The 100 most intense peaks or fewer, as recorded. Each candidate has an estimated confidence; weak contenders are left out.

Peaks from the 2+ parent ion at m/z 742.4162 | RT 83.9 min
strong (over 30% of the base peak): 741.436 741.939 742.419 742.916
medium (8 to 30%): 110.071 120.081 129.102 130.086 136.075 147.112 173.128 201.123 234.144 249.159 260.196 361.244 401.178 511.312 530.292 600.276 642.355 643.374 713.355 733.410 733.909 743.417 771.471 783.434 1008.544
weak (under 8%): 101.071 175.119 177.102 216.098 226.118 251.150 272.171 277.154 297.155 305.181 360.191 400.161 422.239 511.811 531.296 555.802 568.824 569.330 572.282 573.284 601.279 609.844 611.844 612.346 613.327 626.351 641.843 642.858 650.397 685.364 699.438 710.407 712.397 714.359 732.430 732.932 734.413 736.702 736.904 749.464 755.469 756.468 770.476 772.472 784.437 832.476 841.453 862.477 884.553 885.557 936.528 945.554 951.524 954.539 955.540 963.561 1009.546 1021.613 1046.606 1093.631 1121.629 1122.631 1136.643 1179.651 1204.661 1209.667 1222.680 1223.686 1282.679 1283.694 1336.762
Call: SIFDHIKLPQASK
Conf.: 99%
Elemental formula: C68H110N18O19
Matched intensity: 55%
Protein's organism: Homo sapiens
Observed mass: 1482.818 Da
Residues whose order the peaks leave open: S1-I2, P9-Q10
Matched peaks:
m/z 101.071: immonium Q
m/z 110.071: immonium H
m/z 120.081: immonium F
m/z 129.102: y1-H2O+
m/z 130.086: y1-NH3+
m/z 147.112: y1+
m/z 173.128: a2+
m/z 201.123: b2+
m/z 226.118: internal PQ
m/z 234.144: y2+
m/z 251.150: internal HI
m/z 297.155: internal PQA
m/z 305.181: y3+
m/z 400.161: internal FDH
m/z 511.312: y9++
m/z 511.811: y9++ M+1
m/z 530.292: y5+
m/z 531.296: y5+ M+1
m/z 568.824: y10++
m/z 569.330: y10++ M+1
m/z 572.282: a5+
m/z 573.284: a5+ M+1
m/z 600.276: b5+
m/z 601.279: b5+ M+1
m/z 626.351: y6-NH3+
m/z 642.355: y11++
m/z 642.858: y11++ M+1
m/z 643.374: y6+
m/z 685.364: a6+
m/z 713.355: b6+
m/z 714.359: b6+ M+1
m/z 733.410: p-H2O++
m/z 733.909: p-H2O++ M+1
m/z 734.413: p-H2O++ M+2
m/z 742.419: p++
m/z 742.916: p++ M+1
m/z 743.417: p++ M+2
m/z 771.471: y7+
m/z 772.472: y7+ M+1
m/z 841.453: b7+
m/z 884.553: y8+
m/z 885.557: y8+ M+1
m/z 936.528: b8-H2O+
m/z 954.539: b8+
m/z 955.540: b8+ M+1
m/z 1021.613: y9+
m/z 1136.643: y10+
m/z 1179.651: b10+

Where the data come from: Source organism: Homo sapiens. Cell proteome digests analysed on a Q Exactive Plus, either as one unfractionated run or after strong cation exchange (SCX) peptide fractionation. Sample conditions: method: strong cation exchange fractionation; extract: strong cation exchange peptide fraction; fraction: SCX fraction X. The sample was digested using trypsin. Fragmentation type: HCD.